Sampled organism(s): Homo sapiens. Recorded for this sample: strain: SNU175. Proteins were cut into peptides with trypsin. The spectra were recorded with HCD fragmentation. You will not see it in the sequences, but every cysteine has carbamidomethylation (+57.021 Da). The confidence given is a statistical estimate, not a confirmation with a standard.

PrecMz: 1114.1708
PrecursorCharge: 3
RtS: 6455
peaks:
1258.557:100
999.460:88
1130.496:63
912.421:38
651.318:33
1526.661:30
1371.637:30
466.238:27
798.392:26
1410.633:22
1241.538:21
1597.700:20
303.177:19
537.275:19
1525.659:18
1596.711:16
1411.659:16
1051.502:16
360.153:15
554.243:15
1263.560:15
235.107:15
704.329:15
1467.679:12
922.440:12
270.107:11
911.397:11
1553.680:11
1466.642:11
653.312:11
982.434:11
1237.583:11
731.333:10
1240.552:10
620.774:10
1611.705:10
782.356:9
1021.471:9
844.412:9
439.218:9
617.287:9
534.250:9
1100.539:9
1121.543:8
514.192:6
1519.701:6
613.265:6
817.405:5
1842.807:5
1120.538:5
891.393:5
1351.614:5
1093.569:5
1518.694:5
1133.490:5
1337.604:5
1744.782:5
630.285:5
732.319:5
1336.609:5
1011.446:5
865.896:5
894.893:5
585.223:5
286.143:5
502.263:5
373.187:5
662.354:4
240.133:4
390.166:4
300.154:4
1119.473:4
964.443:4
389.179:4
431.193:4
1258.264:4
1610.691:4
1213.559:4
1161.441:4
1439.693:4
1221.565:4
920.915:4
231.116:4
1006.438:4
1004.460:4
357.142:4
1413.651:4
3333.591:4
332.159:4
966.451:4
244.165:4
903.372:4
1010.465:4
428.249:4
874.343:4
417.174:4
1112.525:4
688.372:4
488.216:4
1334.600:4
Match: AYIGEKPYEWNDSGPDFIQMSNFNAYQR - near certain
Modifications: none | Calculated monoisotopic mass: 3339.4931 Da | Mass error: -0.8 ppm | Share of listed intensity explained: 58% | Order not shown by the fragments: A1-Y2, I3-E5, P7-E9, P15-D16, Q27-R28
Identified fragments:
* 235.107 = b2
* 270.107 = internal-GPD
* 300.154 = internal-IGE
* 303.177 = y2
* 360.153 = internal-PDF
* 373.187 = internal-IQM
* 390.166 = internal-PYE
* 417.174 = internal-GPDF
* 428.249 = internal-IGEK
* 466.238 = y3
* 534.250 = b5
* 537.275 = y4
* 620.774 = y10-H2O++
* 651.318 = y5
* 662.354 = b6
* 798.392 = y6
* 865.896 = y14++
* 903.372 = b16-NH3++
* 912.421 = y7
* 982.434 = y8-NH3
* 999.460 = y8
* 1051.502 = b9
* 1130.496 = y9
* 1237.583 = b10
* 1240.552 = y10-H2O
* 1241.538 = y10-NH3
* 1258.557 = y10
* 1263.560 = b22-NH3++
* 1334.600 = b11-NH3
* 1351.614 = b11
* 1371.637 = y11
* 1466.642 = b12
* 1518.694 = y12
* 1519.701 = y12 isotope
* 1553.680 = b13
* 1610.691 = b14